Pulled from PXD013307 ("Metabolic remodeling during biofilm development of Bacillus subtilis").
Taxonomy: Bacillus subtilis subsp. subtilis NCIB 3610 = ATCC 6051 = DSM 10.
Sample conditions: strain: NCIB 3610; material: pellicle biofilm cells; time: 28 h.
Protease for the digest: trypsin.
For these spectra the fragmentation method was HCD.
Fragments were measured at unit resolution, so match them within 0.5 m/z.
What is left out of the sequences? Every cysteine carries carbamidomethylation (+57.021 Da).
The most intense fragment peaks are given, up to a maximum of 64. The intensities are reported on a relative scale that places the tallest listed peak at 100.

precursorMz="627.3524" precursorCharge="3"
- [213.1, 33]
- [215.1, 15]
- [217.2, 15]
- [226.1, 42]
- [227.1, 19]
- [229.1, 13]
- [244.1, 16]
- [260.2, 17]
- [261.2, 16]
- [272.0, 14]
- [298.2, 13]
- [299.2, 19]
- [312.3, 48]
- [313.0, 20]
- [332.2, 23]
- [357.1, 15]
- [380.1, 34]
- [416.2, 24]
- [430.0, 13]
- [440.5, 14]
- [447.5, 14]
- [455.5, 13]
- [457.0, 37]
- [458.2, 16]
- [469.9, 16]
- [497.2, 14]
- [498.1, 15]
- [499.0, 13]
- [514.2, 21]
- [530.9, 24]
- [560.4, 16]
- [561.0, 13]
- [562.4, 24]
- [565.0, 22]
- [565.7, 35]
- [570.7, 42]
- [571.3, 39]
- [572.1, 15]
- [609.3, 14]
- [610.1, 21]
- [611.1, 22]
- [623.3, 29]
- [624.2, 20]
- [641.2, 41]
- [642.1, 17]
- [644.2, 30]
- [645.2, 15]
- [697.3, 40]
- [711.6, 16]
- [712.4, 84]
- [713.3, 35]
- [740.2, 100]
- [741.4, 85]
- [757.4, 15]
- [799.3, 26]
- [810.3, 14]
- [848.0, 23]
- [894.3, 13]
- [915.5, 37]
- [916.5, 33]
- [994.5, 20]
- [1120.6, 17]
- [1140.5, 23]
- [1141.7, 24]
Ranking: {"RWNPSVPQSVENIILK": 0.90}
Modifications: none | Calculated mass: 1879.0316 Da | Precursor error: +2.0 ppm | Cleavages seen: 5 of 15 | Order not shown by the fragments: R1-N3, P4-S5, P7-Q8, S9-I14, L15-K16
Identified fragments:
- [213.1, 33] (none)
- [215.1, 15] (none)
- [217.2, 15] (none)
- [226.1, 42] (none)
- [227.1, 19] (none)
- [229.1, 13] (b3^2)
- [244.1, 16] (none)
- [260.2, 17] (y2)
- [261.2, 16] (none)
- [272.0, 14] (none)
- [298.2, 13] (none)
- [299.2, 19] (none)
- [312.3, 48] (none)
- [313.0, 20] (none)
- [332.2, 23] (none)
- [357.1, 15] (none)
- [380.1, 34] (none)
- [416.2, 24] (none)
- [430.0, 13] (none)
- [440.5, 14] (none)
- [447.5, 14] (none)
- [455.5, 13] (none)
- [457.0, 37] (b3)
- [458.2, 16] (none)
- [469.9, 16] (none)
- [497.2, 14] (none)
- [498.1, 15] (none)
- [499.0, 13] (none)
- [514.2, 21] (none)
- [530.9, 24] (none)
- [560.4, 16] (none)
- [561.0, 13] (none)
- [562.4, 24] (none)
- [565.0, 22] (none)
- [565.7, 35] (none)
- [570.7, 42] (y10^2)
- [571.3, 39] (none)
- [572.1, 15] (none)
- [609.3, 14] (none)
- [610.1, 21] (none)
- [611.1, 22] (none)
- [623.3, 29] (b5-H2O)
- [624.2, 20] (none)
- [641.2, 41] (b5)
- [642.1, 17] (b5 13C)
- [644.2, 30] (none)
- [645.2, 15] (none)
- [697.3, 40] (none)
- [711.6, 16] (none)
- [712.4, 84] (y13^2)
- [713.3, 35] (none)
- [740.2, 100] (b6)
- [741.4, 85] (none)
- [757.4, 15] (none)
- [799.3, 26] (none)
- [810.3, 14] (none)
- [848.0, 23] (none)
- [894.3, 13] (none)
- [915.5, 37] (y8)
- [916.5, 33] (none)
- [994.5, 20] (none)
- [1120.6, 17] (none)
- [1140.5, 23] (y10)
- [1141.7, 24] (none)